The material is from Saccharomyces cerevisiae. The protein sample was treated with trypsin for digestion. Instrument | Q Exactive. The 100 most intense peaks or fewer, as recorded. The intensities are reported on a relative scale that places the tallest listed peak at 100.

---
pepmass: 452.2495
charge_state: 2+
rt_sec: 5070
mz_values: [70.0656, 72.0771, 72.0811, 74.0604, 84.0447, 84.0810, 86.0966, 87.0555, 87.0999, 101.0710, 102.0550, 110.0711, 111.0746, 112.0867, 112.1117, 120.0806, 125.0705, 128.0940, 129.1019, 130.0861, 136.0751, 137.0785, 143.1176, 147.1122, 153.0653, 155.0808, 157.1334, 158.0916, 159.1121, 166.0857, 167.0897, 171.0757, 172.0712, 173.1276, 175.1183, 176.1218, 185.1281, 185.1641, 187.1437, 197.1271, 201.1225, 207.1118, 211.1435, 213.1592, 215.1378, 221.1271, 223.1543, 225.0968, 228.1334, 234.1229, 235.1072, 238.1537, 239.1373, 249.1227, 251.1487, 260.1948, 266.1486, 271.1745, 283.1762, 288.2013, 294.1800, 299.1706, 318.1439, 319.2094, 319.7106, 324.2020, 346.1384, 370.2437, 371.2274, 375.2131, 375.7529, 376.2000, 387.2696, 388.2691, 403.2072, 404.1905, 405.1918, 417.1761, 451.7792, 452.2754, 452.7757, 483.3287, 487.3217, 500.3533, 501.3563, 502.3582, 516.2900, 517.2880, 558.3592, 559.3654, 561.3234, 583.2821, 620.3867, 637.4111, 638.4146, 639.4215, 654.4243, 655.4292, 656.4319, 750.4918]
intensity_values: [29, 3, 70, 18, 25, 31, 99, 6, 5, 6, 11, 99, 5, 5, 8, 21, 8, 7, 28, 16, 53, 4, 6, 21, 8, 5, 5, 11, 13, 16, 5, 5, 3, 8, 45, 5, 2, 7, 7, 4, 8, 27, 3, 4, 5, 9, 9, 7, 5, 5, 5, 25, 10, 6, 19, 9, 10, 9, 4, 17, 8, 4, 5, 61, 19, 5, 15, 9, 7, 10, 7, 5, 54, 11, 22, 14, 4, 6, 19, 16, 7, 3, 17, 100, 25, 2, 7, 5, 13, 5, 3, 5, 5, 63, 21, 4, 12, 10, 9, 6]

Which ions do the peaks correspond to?
147.1122 (y1) | 260.1948 (y2) | 487.3217 (y4) | 558.3592 (y5) | 346.1384 (b3) | 417.1761 (b4) | 129.1019 (y1-H2O) | 130.0861 (y1-NH3) | 370.2437 (y3-H2O) | 371.2274 (y3-NH3) | 84.0447 (a1) | 155.0808 (a2) | 318.1439 (a3) | 299.1706 (internal AVQ) | 72.0811 (immonium V) | 84.0810 (immonium K-NH3) | 86.0966 (immonium L/I) | 101.0710 (immonium Q) | 136.0751 (immonium Y) | 87.0999 (immonium L/I M+1) | 137.0785 (immonium Y M+1) | 559.3654 (y5 M+1)

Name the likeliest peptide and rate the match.
(-17.03)-QAYAVQLK 0.95